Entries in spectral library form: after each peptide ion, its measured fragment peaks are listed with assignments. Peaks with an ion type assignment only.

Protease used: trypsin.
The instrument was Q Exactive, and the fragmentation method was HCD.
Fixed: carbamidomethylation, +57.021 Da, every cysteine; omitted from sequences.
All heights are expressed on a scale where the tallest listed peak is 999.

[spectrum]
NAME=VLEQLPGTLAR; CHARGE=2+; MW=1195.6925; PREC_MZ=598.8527
#m/z	интенсивность	отнесение
102.055	297	imm. E
175.119	115	y1
185.165	280	a2
213.160	209	b2
614.362	999	y6
727.447	214	y7
855.503	209	y8
984.548	307	y9
Confidence: near certain